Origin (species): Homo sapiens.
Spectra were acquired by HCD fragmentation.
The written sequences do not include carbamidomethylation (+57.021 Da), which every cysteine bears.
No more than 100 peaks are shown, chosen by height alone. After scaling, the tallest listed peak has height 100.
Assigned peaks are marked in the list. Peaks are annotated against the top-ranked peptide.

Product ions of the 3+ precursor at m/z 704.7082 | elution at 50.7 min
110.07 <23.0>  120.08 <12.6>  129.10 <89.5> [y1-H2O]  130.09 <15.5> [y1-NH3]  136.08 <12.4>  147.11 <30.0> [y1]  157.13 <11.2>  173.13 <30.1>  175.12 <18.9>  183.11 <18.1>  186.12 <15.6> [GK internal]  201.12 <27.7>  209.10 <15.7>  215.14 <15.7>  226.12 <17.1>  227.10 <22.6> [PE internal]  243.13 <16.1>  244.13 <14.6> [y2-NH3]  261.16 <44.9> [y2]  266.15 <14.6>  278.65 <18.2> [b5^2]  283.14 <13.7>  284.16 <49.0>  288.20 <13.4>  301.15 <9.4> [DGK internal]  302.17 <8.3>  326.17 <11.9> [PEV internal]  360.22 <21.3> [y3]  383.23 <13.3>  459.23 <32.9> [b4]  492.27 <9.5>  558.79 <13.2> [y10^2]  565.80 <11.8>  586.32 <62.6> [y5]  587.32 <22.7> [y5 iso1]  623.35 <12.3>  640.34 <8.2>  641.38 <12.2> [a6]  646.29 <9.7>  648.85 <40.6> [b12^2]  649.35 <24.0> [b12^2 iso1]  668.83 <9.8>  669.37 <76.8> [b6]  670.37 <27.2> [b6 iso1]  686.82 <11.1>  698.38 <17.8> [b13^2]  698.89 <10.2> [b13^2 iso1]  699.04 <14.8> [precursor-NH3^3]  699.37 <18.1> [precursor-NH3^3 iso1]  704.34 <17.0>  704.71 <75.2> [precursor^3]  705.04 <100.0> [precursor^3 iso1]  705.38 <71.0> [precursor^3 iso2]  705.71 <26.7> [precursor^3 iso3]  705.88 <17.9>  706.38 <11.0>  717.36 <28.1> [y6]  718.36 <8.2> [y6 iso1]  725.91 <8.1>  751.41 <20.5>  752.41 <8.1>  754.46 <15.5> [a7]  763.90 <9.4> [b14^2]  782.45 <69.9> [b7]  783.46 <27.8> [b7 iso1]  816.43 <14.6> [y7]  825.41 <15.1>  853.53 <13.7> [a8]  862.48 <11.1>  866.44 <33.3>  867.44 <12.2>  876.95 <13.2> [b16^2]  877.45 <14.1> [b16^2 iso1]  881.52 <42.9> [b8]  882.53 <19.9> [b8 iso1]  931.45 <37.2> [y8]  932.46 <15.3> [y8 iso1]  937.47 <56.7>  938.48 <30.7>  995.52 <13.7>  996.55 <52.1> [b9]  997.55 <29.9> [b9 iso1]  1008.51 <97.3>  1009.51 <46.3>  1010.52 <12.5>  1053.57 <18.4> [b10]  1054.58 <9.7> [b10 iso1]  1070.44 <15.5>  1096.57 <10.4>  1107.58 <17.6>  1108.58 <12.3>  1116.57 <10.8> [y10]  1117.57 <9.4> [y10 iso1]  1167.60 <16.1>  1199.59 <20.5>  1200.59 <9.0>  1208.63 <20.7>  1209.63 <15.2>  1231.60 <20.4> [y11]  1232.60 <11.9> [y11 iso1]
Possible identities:
1. RSNTPILVDGKDVMPEVNK (0.99)
Monoisotopic mass: 2111.1045 Da | Explained intensity: 60% | Bonds covered: 14 of 18 | Order not fixed by the main ion series: R1-T4, P15-E16
Likely also present: VTTVAADQSFTIR [z=2] - 175.12 y1, 201.12 b2, 288.20 y2, 302.17 b3, 623.35 y5, 751.41 y6, 866.44 y7, 937.47 y8, 1008.51 y9, 1107.58 y10, 1208.63 y11